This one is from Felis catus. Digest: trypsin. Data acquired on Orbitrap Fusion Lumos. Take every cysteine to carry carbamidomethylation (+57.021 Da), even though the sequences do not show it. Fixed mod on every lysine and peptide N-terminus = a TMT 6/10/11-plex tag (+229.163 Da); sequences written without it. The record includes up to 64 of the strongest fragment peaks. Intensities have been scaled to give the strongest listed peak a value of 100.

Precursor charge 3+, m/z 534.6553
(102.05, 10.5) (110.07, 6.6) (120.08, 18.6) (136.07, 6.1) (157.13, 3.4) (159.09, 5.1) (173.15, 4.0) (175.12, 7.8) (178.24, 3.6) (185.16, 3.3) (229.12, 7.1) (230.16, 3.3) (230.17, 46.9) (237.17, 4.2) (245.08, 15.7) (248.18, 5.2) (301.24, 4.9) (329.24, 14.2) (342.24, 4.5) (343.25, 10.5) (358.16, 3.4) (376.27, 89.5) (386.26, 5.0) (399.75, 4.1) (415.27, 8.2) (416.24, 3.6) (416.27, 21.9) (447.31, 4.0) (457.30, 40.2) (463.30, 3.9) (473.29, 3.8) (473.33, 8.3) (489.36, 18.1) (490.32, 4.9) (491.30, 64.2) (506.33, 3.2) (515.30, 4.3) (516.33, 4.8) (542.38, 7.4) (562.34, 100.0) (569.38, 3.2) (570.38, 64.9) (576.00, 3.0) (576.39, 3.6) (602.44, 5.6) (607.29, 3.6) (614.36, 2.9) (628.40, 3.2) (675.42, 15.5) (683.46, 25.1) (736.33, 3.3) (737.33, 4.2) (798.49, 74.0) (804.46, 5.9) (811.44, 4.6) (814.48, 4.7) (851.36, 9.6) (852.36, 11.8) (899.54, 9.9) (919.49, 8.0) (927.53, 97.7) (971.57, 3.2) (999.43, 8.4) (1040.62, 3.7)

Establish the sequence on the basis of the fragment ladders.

The neutral mass is 1600.944 Da for the 3+ precursor at m/z 534.6553.

y series | from C-terminus | start H2O + H+ (19.018):
y1 376.27: +357.25 = K(+229.16)
y2 491.30: +115.03 = D
y3 562.34: +71.04 = A
y4 675.42: +113.08 = L/I
y5 804.46: +129.04 = E
y6 919.49: +115.03 = D
Step from the last y ion to MH+: 682.46 = an unread stretch

b ladder, read from the N-terminal end, beginning with a proton (1.007):
b1 329.24: +328.23 = V with the terminal +229.16
b2 457.30: +128.06 = Q
b3 570.38: +113.08 = L/I
b4 683.46: +113.08 = L/I
b5 798.49: +115.03 = D
b6 927.53: +129.04 = E
b7 1040.62: +113.09 = L/I
Going from the last b ion to the whole peptide (MH+ minus water): 543.32 = maybe K(+229.16) + W; order not shown

Match: VQILDELADK, calculated mass 1600.944 Da. These steps cannot tell L from I.

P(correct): 0.99
Ions assigned:
y3: 562.34
b6: 927.53
y1: 376.27
b5: 798.49
b3: 570.38
y2: 491.30
whole tag: 230.17
b2: 457.30
b4: 683.46
int DE: 245.08
y4: 675.42
b1: 329.24
immonium E: 102.05
a6: 899.54
y6: 919.49
a3: 542.38
int LD: 229.12
y5: 804.46
a1: 301.24
y2-H2O: 473.29
b7: 1040.62
int LDE: 358.16